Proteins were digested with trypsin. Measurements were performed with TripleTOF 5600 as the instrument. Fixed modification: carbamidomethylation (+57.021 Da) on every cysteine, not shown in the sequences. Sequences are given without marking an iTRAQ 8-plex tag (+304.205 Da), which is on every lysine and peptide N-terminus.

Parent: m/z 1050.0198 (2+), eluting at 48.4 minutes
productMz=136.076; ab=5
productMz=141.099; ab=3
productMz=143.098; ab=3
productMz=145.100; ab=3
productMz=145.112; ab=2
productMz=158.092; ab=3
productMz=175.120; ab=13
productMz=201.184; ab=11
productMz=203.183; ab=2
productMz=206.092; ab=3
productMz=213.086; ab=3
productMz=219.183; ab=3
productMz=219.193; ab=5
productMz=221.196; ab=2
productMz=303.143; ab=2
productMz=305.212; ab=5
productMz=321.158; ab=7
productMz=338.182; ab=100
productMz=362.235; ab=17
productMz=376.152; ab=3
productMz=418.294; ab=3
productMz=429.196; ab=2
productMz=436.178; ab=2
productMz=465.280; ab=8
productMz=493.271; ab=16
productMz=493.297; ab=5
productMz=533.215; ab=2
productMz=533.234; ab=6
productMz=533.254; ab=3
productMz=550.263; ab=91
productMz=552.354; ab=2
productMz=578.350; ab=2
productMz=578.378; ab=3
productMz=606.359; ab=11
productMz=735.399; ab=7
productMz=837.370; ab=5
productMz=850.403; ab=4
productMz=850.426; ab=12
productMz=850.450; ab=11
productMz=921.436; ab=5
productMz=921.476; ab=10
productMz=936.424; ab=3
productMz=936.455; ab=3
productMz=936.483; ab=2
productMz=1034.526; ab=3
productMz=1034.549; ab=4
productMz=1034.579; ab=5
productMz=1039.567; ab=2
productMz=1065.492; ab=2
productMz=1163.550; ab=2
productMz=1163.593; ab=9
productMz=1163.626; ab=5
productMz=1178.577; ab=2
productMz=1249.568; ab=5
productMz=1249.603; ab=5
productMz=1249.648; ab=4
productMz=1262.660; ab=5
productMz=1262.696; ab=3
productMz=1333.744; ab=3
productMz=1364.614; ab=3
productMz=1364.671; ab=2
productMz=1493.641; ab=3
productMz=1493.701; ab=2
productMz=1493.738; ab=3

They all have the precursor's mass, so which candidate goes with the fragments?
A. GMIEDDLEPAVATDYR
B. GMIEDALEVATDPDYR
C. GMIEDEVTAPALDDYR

GMIEDALEVATDPDYR, labeled B. The number of matched b and y ions is 10 for A, 20 for B and 10 for C.

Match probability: 99%
Fragment matches: 136.076 immonium Y | 158.092 y1-17 | 175.120 y1 | 213.086 int(DP) | 305.212 whole tag | 321.158 y2-17 | 338.182 y2 | 362.235 b1 | 376.152 int(PDY) | 429.196 int(IEDA) | 436.178 y3-17 | 465.280 a2 | 493.271 b2 | 533.234 y4-17 | 533.254 y9^2 | 550.263 y4 | 606.359 b3 | 735.399 b4 | 837.370 y7 | 850.426 b5 | 921.476 b6 | 936.455 y8 | 1034.549 b7 | 1065.492 y9 | 1163.593 b8 | 1178.577 y10 | 1249.603 y11 | 1262.660 b9 | 1364.614 y12 | 1493.701 y13